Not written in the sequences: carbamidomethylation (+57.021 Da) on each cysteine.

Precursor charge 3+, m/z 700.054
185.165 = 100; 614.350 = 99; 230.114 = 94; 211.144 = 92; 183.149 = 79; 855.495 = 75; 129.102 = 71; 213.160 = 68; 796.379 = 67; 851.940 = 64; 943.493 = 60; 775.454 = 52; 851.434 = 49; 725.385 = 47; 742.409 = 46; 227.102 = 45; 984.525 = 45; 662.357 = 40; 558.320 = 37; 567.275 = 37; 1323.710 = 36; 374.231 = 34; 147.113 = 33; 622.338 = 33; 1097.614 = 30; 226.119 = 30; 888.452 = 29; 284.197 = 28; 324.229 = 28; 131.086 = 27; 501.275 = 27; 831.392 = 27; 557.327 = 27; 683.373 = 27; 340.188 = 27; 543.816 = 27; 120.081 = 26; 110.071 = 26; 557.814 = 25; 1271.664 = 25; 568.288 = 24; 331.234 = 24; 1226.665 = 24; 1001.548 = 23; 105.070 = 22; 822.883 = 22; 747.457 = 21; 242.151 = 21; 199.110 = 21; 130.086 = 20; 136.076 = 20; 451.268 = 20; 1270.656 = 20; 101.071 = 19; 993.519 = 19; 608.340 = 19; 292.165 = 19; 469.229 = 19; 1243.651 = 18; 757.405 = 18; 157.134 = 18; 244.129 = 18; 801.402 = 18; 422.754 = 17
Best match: PPQKPNLPELELQGPEALK, 0.99
Modified residues: none | Molecular formula: C95H156N24O29 | Monoisotopic mass: 2097.1470 Da | Bond coverage: 12 of 18 | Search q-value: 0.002 | Source protein: ATP synthase subunit H, mitochondrial (ATP14, Q12349) | Residues: 65-83 | Precursor neutral mass: 2097.140 Da | Termini: one end was not made by the enzyme | Order not shown by the fragments: P1-K4, P5-N6, P15-E16, A17-L18
Fragment assignments: {"imm. Q": 101.071, "y1-H2O": 129.102, "y1-NH3": 130.086, "y1": 147.113, "y3": 331.234, "int LPE": 340.188, "b4": 451.268, "int PELE": 469.229, "b9++": 501.275, "y5": 557.327, "b10++": 557.814, "y6": 614.350, "b11++": 622.338, "b6": 662.357, "y7-NH3": 725.385, "y7": 742.409, "b7": 775.454, "y8": 855.495, "y9": 984.525, "b9": 1001.548, "y10": 1097.614, "y11": 1226.665, "b11": 1243.651, "y12": 1323.710}

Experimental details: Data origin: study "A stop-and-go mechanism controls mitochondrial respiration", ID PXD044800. Sample species: Saccharomyces cerevisiae. The sample: material: mitochondria. The peptides come from proteins digested with trypsin. MS instrument: Orbitrap Exploris 480.